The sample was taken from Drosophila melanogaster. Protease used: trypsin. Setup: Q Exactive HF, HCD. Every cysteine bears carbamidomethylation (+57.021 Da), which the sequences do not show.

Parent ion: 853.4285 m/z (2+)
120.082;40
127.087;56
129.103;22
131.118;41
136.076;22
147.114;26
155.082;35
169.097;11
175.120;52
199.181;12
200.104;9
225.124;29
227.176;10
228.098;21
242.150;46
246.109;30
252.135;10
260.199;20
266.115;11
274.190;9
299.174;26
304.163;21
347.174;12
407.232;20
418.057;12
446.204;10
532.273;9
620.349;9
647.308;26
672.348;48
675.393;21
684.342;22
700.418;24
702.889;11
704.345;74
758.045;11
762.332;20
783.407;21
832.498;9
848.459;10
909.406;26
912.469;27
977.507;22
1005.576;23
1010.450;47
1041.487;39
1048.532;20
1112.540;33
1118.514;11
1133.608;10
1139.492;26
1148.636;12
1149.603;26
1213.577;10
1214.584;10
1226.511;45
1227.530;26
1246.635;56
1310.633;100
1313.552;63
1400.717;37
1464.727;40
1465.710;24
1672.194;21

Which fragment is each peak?
y11	1310.63
y12^2	704.35
y11-64	1246.64
y12-64^2	672.35
b2	242.15
y13	1464.73
y8	1041.49
y13-64	1400.72
y9	1112.54
b2-17	225.12
y1	147.11
y11-17^2	647.31
b3	299.17
Y immonium	136.08
y5	684.34
y1-18	129.10
y6	783.41
y9-64	1048.53
y3	407.23
y2	260.20
y10 iso1	1214.58
internal GPP	252.14
y10	1213.58

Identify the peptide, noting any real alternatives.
{"LQGPPTAEEVNYM[+15.9949]LK": 0.99}

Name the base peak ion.
m/z 1310.633: y11, the last 11 residues (PTAEEVNYMLK), charge 1+.

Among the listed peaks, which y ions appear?
y1, y2, y3, y5, y6, y8, y9, y10, y11, y12 and y13.

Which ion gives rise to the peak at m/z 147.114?
The peak at m/z 147.114 comes from y1, that is, the last residue (K), charge 1+.